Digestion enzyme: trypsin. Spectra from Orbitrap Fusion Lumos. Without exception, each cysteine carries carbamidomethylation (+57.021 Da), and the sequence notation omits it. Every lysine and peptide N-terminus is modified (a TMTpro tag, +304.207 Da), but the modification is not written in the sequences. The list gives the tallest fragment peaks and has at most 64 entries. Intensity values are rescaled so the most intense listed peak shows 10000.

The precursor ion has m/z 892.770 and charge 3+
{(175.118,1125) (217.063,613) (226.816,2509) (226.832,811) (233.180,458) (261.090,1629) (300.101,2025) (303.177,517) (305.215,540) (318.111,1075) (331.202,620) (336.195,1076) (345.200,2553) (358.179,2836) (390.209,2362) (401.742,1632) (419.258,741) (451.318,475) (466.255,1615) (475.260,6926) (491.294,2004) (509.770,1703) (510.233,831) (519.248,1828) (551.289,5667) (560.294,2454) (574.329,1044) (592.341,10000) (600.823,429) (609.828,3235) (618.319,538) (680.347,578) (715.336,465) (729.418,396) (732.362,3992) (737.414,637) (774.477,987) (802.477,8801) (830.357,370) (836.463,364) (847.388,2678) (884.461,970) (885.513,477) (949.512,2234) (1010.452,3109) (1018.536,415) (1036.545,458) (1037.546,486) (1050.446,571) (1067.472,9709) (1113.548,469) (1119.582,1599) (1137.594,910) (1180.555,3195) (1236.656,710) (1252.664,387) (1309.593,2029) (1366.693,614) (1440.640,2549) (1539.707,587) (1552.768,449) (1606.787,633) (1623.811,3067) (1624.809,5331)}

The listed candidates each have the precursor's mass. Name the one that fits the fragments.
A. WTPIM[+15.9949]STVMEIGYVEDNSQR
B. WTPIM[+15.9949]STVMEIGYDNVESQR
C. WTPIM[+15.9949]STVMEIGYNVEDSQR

Chosen: B (WTPIM[+15.9949]STVMEIGYDNVESQR). Matched b and y ions: 17 for A, 20 for B and 17 for C.

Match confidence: 99%
Identified fragments: 175.118 [y1+]; 303.177 [y2+]; 390.209 [y3+]; 519.248 [y4+]; 618.319 [y5+]; 732.362 [y6+]; 847.388 [y7+]; 1010.452 [y8+]; 1067.472 [y9+]; 1180.555 [y10+]; 1309.593 [y11+]; 1440.640 [y12+]; 1539.707 [y13+]; 491.294 [b1+]; 592.341 [b2+]; 802.477 [b4+]; 949.512 [b5+]; 1036.545 [b6+]; 1137.594 [b7+]; 1236.656 [b8+]; 715.336 [y6-NH3+]; 830.357 [y7-NH3+]; 1050.446 [y9-NH3+]; 574.329 [b2-H2O+]; 885.513 [b5-CH4SO+]; 1018.536 [b6-H2O+]; 1119.582 [b7-H2O+]; 774.477 [a4+]; 261.090 [internal ME]; 358.179 [internal PIM[+15.9949]]; 305.215 [tag ion]; 1037.546 [b6+ M+1]